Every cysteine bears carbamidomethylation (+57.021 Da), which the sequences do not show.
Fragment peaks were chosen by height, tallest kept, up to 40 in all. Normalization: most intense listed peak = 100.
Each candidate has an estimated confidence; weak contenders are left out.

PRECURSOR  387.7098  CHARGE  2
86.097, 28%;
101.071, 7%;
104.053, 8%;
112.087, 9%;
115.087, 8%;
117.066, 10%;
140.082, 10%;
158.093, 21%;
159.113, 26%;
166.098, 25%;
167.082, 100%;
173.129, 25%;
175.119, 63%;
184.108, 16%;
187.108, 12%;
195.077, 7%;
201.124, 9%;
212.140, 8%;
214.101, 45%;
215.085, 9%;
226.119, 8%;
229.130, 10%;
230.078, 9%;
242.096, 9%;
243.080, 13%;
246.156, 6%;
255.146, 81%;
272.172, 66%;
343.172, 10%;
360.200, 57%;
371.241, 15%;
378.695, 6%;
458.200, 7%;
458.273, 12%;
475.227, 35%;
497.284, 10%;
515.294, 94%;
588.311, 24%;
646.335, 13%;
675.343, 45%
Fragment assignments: 86.097 is immonium L/I; 112.087 is immonium R-NH3; 158.093 is y1-NH3; 159.113 is a2; 175.119 is y1; 187.108 is b2; 229.130 is y2-NH3; 246.156 is y2; 343.172 is y3-NH3; 360.200 is y3; 458.200 is y4-NH3; 475.227 is y4; 588.311 is y5; 675.343 is y6
First choice: VSIDNAR (0.99)
Elemental formula: C31H55N11O12 | Matched intensity: 36% | Bond coverage: 6 of 6 | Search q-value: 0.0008 | Source protein: DNA gyrase subunit B (gyrB, D5RE78) | Organism: Fusobacterium nucleatum | Order not fixed by the main ion series: none
Likely interfering peptide: QMGSVPR [z=2] - 272.172 is y2; 371.241 is y3; 458.273 is y4; 515.294 is y5; 646.335 is y6

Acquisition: The sample was sourced from Fusobacterium nucleatum subsp. nucleatum ATCC 23726. Experimental condition: strain: ATCC 23726; material: cells; genome: NZ_CP028109.1. The digestion used trypsin. Which instrument and fragmentation? Orbitrap Fusion and HCD.